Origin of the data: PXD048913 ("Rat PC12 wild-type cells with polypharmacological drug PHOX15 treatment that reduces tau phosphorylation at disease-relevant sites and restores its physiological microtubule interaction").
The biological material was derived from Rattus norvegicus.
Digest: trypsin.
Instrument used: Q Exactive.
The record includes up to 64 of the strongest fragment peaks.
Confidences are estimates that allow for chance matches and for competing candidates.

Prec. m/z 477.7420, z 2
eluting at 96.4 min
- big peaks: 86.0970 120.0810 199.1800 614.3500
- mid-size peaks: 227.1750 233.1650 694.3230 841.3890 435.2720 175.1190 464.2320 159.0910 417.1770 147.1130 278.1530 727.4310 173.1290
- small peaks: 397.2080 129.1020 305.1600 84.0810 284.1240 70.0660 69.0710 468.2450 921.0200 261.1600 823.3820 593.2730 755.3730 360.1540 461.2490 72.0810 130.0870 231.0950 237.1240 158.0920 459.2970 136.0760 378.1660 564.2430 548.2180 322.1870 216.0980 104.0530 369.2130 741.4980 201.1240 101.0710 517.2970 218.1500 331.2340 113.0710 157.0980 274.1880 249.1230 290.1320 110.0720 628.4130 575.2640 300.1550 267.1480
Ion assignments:
ion	m/z
immonium K-NH3	84.0810
immonium L/I	86.0970
immonium M	104.0530
immonium F	120.0810
y1-H2O	129.1020
y1-NH3	130.0870
y1	147.1130
immonium W	159.0910
internal-TE	231.0950
a2	233.1650
internal-FT	249.1230
b2	261.1600
y2	278.1530
internal-FTE-H2O	360.1540
internal-FTE	378.1660
internal-TEW	417.1770
y3	464.2320
internal-TEWM	548.2180
internal-FTEW	564.2430
y4-H2O	575.2640
y4	593.2730
y5	694.3230
y6-H2O	823.3820
y6	841.3890
First choice: IFTEWMK
Reliability: confident, 99%
Formula: C46H67N9O11S; Explained intensity: 61%; Bonds covered: 6 of 6; Source protein: Propionate--CoA ligase (Acss2, A0A8I6GJ11); Position in protein: 105-111; Protein's organism: Rattus norvegicus; Measured neutral mass: 953.469 Da; Stretches of unproven order: none